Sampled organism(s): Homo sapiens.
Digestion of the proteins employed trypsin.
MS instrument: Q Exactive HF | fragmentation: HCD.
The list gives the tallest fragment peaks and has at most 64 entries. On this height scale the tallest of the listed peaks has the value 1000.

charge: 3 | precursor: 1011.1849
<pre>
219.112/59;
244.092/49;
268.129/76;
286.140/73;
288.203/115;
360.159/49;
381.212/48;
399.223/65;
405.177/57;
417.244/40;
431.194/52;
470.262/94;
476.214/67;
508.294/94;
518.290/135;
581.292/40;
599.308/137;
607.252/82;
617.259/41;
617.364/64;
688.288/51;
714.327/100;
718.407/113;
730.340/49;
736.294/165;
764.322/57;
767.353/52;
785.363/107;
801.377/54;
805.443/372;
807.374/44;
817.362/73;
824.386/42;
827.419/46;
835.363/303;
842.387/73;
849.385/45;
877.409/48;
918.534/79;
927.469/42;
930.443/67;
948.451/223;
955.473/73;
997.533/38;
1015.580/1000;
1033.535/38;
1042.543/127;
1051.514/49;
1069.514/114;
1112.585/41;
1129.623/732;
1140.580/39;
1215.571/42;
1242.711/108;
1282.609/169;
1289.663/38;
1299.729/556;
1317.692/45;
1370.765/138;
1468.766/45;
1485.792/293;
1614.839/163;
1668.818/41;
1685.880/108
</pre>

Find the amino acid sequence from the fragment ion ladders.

A precursor at m/z 1011.1849 with charge 3+ means a neutral mass of 3030.533 Da.

y series, C-terminal residue first, counted from water plus a proton (19.018):
y2 288.203: +269.185 = a gap consistent with L/I + R
y3 417.244: +129.041 = E
y4 518.290: +101.046 = T
y5 617.364: +99.074 = V
y6 718.407: +101.043 = T
y7 805.443: +87.036 = S
y8 918.534: +113.091 = L/I
y9 1015.580: +97.046 = P
y10 1129.623: +114.043 = N
y11 1242.711: +113.088 = L/I
y12 1299.729: +57.018 = G
y13 1370.765: +71.036 = A
y14 1485.792: +115.027 = a gap consistent with D
y15 1614.839: +129.047 = E
y16 1685.880: +71.041 = A
Delta (MH+ - last y): 1345.66 = a gap of unknown composition

b fragments, read from the N-terminus, starting with one proton (1.007):
b2 219.112: +218.105 = a gap consistent with A + F
b? 405.177: +186.065 = a gap consistent with W, or A + D, or E + G
b? 476.214: +71.037 = A
b? 607.252: +131.038 = M
b? 736.294: +129.042 = E
b? 835.363: +99.069 = V
b? 948.451: +113.088 = L/I

Between the cleavages of b 948.451 and y 1685.880, by the precursor mass: 398.22 = a gap of unknown composition

That gives [gap 218.105][gap 186.065]AMEVL[gap 398.22]AE[gap 115.027]AGLNPLSTVTE[gap 269.185]; these steps do not settle the rest. L = Leu or Ile.

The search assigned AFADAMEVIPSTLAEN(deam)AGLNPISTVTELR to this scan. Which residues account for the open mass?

218.105 Da is AF, whose residues add up to 218.106.
186.065 Da is AD, whose residues add up to 186.064.
398.22 Da is PSTL, whose residues add up to 398.217.
115.027 Da is N(deam), whose residues add up to 115.027.
269.185 Da is LR, whose residues add up to 269.185.
Its calculated mass is 3030.522 Da, and the precursor gives 3030.533.

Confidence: 0.99
Matched peaks: b2 219.112; int N(deam)AG 244.092; int PST-H2O 268.129; int PST 286.140; y2 288.203; int MEV 360.159; int IPST 399.223; b4 405.177; y3 417.244; int AMEV 431.194; int PSTLA 470.262; b5 476.214; y9++ 508.294; y4 518.290; int PSTLAE 599.308; b6 607.252; y5 617.364; y6 718.407; b7 736.294; y7 805.443; a8 807.374; b8-H2O 817.362; b8 835.363; y8 918.534; b9-H2O 930.443; b9 948.451; y9 1015.580; y20-H2O++ 1033.535; y20++ 1042.543; y10-NH3 1112.585; y10 1129.623; b12-H2O 1215.571; y11 1242.711; y12 1299.729; y13 1370.765; y14-NH3 1468.766; y14 1485.792; y15 1614.839; y16 1685.880